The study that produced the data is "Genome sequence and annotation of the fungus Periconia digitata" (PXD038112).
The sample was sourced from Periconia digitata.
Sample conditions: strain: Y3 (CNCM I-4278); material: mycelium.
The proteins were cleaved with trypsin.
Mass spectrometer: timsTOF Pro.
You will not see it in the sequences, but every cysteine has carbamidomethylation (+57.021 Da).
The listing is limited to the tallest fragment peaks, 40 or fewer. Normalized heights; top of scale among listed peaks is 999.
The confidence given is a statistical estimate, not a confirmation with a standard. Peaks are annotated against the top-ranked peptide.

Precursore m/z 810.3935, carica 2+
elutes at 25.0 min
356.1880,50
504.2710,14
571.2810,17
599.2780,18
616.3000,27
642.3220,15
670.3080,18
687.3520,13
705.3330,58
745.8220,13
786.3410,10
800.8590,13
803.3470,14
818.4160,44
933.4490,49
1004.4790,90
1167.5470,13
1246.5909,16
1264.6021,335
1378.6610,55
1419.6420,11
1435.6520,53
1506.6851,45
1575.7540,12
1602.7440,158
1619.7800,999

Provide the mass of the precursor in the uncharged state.
Mass (neutral) 1618.772 Da, computed as (m/z − 1.00728) × 2.

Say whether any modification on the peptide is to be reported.
No modifications to list.

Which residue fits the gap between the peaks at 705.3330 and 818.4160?
The spacing comes out at 113.0830. That corresponds to leucine or isoleucine (L/I), residue mass 113.0841.

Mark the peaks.
y4+	504.2710
y6+ +SN	705.3330
y7+ +L	818.4160
y8+ +D	933.4490
y9+ +A	1004.4790
y10+ +Y	1167.5470
y11+ +P	1264.6021
y12+ +N	1378.6610
y13+ +G	1435.6520
y14+ +A	1506.6851
b4+	356.1880
b6+ +PY	616.3000
b7+ +A	687.3520
y11-H2O+	1246.5909
b6-NH3+	599.2780
b7-NH3+	670.3080
precursor+	1619.7800

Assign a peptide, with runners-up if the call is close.
IAGNPYADLSNEEVK
Estimated confidence: very strong